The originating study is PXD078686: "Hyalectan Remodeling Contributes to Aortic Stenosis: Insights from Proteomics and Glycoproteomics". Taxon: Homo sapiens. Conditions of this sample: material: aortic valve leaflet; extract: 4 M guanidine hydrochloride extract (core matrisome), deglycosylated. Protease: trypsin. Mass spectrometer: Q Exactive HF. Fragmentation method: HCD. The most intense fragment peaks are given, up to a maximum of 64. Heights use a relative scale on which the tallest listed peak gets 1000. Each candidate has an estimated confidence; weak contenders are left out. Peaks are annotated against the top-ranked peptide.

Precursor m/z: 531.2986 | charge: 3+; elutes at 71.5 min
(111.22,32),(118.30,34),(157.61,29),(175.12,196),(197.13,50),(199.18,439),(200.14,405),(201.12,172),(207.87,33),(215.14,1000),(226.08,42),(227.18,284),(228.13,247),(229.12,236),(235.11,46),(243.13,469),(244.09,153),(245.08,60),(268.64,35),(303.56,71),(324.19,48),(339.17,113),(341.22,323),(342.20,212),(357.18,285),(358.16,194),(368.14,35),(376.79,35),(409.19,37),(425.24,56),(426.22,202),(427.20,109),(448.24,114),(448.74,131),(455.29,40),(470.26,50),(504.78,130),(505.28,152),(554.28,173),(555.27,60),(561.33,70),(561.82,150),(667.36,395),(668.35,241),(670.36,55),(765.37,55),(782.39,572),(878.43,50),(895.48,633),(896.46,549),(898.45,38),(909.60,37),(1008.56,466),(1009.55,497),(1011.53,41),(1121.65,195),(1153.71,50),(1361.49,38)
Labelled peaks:
175.12: y1+
199.18: internal LL-CO
201.12: internal N[+0.9840]L-CO
215.14: a2+
227.18: internal LL
229.12: internal N[+0.9840]L
243.13: b2+
245.08: internal EN[+0.9840]
342.20: internal N[+0.9840]LL
357.18: internal DLQ
358.16: b3+
409.19: y3-NH3+
426.22: y3+
448.24: y7++
455.29: internal N[+0.9840]LLL
470.26: internal LDLQ
504.78: y8++
505.28: y8++ isotope
554.28: y4+
561.33: y9++
667.36: y5+
765.37: y6-NH3+
782.39: y6+
895.48: y7+
1008.56: y8+
1121.65: y9+
Assignment: LEN[+0.9840]LLLLDLQHNR (confidence 0.85)
Modifications: deamidation on N3
Formula: C70H118N20O22
Monoisotopic mass: 1590.8730 Da
Precursor error: +0.6 ppm
Share of listed intensity explained: 64%
Bond coverage: 10 of 12
Protein: Prolargin (PRELP, P51888)
Location: 194-206
Observed mass: 1590.874 Da
Order not shown by the fragments: L1-E2, H11-N12